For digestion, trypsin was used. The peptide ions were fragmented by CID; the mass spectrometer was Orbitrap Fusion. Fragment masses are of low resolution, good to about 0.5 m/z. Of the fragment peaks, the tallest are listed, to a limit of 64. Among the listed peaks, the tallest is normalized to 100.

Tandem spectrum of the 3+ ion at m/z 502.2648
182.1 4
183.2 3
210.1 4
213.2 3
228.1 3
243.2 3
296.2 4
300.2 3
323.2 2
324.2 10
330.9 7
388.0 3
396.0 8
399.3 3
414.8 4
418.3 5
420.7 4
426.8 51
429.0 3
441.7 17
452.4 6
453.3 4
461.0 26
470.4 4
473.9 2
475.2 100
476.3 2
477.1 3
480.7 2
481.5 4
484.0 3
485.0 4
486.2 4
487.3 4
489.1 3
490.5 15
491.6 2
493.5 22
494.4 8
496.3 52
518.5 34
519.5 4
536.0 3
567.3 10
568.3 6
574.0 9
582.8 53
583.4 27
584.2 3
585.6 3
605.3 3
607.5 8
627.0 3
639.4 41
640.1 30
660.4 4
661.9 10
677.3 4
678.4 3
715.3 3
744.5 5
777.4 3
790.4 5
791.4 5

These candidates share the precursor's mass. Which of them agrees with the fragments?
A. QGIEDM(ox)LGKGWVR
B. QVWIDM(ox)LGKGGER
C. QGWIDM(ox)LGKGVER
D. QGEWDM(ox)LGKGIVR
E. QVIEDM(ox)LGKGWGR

Selected: E, QVIEDM(ox)LGKGWGR.

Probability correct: 0.99
Marked peaks:
418.3 → y3+ +WGR
475.2 → y4+ +G
660.4 → y6+ +GK
461.0 → y8++ +M(ox)L
518.5 → y9++ +D
582.8 → y10++ +E
639.4 → y11++ +I
426.8 → y11+++
228.1 → b2+ +QV
470.4 → b4+ +IE
574.0 → y10-H2O++
324.2 → b3-NH3+
567.3 → b5-H2O+
496.3 → precursor-H2O+++
476.3 → y4+ isotope